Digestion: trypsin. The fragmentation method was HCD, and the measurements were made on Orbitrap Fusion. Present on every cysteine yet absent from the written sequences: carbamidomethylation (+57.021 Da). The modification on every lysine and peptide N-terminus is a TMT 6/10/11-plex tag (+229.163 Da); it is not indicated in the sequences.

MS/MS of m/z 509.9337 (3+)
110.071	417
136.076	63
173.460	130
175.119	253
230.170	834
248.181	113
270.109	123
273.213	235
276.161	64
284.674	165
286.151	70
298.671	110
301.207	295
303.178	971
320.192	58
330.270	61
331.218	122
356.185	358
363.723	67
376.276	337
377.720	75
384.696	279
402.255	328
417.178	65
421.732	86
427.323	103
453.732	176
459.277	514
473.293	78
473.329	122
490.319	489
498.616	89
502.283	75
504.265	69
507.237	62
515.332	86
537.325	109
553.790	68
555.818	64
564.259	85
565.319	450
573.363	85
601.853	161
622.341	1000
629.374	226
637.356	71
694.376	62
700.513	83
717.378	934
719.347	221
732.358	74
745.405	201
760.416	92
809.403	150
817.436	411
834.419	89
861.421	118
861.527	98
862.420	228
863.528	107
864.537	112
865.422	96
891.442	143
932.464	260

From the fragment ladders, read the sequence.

The precursor m/z of 509.9337 at charge 3+ translates to a neutral mass of 1526.779 Da.

From the C-terminus, the y series, with water plus one proton (19.018) as its origin:
y1 175.119: +156.101 = R
y? 515.332: +340.213 = a gap that this step does not resolve
y? 629.374: +114.042 = N
y? 760.416: +131.042 = M
y? 817.436: +57.020 = G
y? 932.464: +115.028 = tentatively D
MH+ exceeds the last y ion by 595.32, corresponding to a gap that this step does not resolve

For the b series, read from the N-terminus and start from a proton (1.007):
b1 331.218: +330.211 = T with the terminal +229.16
b2 459.277: +128.059 = Q

Given the precursor mass, the b ion at 459.277 and the y ion at 932.464 break bonds that are 137.05 apart: H

Combined: TQH{115.028}GMN{340.213}R. These steps give only the mass of each gap.

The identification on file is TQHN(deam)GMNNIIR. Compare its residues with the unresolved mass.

115.028 Da is N(deam), whose residues add up to 115.027.
340.213 Da is NII, whose residues add up to 340.211.
Its calculated mass is 1526.783 Da, and the precursor gives 1526.779.

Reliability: near certain
Identified fragments: 175.119 y1, 515.332 y4, 629.374 y5, 760.416 y6, 817.436 y7, 932.464 y8, 331.218 b1, 459.277 b2, 298.671 b3^2, 356.185 b4^2, 384.696 b5^2, 507.237 b7^2, 564.259 b8^2, 504.265 prec-NH3^3, 110.071 imm. H, 230.170 cleaved tag